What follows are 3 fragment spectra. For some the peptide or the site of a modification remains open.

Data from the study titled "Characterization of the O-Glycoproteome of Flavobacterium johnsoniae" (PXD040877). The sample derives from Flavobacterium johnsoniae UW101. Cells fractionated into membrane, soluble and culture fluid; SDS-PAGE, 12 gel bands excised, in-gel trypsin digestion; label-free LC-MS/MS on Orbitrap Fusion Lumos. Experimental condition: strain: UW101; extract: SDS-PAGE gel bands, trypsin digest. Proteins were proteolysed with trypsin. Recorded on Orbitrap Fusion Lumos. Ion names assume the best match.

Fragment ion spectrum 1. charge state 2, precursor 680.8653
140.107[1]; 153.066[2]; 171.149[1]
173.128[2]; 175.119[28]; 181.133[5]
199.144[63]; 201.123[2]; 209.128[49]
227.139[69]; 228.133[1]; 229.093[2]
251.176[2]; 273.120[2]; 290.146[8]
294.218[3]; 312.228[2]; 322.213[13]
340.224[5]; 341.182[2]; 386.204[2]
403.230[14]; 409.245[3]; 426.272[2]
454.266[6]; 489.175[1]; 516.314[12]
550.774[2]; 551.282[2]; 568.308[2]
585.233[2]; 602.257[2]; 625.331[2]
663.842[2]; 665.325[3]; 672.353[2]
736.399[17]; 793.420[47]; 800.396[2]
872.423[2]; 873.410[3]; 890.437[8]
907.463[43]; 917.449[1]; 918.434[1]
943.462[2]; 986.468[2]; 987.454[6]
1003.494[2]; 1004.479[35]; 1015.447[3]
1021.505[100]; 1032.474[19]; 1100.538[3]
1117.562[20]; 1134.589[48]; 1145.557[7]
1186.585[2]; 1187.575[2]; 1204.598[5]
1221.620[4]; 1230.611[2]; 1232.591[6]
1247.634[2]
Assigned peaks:
175.119	y1
290.146	y2
403.230	y3
516.314	y4
736.399	y6
793.420	y7
907.463	y8
1021.505	y9
1134.589	y10
1221.620	y11
140.107	b1
227.139	b2
340.224	b3
454.266	b4
568.308	b5
625.331	b6
273.120	y2-NH3
386.204	y3-NH3
890.437	y8-NH3
1003.494	y9-H2O
1004.479	y9-NH3
1117.562	y10-NH3
1204.598	y11-NH3
209.128	b2-H2O
322.213	b3-H2O
551.282	b5-NH3
665.325	b7-NH3
199.144	a2
312.228	a3
426.272	a4
672.353	parent-NH3(2+)
173.128	int. SI-CO
201.123	int. SI
228.133	int. IN
229.093	int. NN
Likeliest peptide: (+26.02)-LSINNGGYILDR, moderate
Measured neutral mass: 1359.716 Da

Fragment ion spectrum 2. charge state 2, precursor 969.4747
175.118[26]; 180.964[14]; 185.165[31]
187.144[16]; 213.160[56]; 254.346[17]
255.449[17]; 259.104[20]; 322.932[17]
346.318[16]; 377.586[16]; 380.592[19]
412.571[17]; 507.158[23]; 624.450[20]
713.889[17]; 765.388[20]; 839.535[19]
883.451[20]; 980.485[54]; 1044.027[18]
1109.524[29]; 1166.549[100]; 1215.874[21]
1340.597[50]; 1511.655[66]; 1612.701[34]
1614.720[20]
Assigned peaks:
175.118	y1
765.388	y7
980.485	y9
1109.524	y10
1166.549	y11
1340.597	y12
1511.655	y14
1612.701	y15
213.160	b2
185.165	a2
259.104	int. NSG
Likeliest peptide: VLLTGNC(+71.04)GETNSGTMTLR, strong
Intensity explained: 61% | Source protein: RemA (remA, A5FLS4) | Measured neutral mass: 1936.935 Da | Order taken from the database: V1-L2, G5-N6, T10-N11, S12-L17

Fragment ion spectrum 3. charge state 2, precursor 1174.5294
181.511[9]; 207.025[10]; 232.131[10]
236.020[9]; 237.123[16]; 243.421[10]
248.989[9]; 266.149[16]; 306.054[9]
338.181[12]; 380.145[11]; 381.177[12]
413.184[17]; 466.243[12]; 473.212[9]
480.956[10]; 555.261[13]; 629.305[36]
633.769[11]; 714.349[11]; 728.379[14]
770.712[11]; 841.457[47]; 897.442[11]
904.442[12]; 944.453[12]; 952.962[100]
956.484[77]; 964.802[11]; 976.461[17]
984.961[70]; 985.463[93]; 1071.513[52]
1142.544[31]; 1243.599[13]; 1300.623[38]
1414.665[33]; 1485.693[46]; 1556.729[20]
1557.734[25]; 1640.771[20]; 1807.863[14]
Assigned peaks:
338.181	y2
466.243	y3
629.305	y4
728.379	y5
841.457	y6
956.484	y7
1071.513	y8
1142.544	y9
1243.599	y10
1300.623	y11
1414.665	y12
1485.693	y13
1556.729	y14
984.961	y18(2+)
380.145	b3
1807.863	y17-CH4SO
952.962	y18-CH4SO(2+)
976.461	y18-NH3(2+)
237.123	a2
266.149	int. PPA
381.177	int. DPPA
413.184	int. PPAM(+15.99)
555.261	int. PPAM(+15.99)AA
985.463	y18(2+) isotope
1557.734	y14 isotope
Likeliest peptide: TYDPPAM(+15.99)AANGTAN(+0.98)DIVYQYR, strong
Intensity explained: 82% | Source protein: RemA (remA, A5FLS4) | Measured neutral mass: 2347.044 Da | Order taken from the database: T1-D3, P4-M7, Y20-R21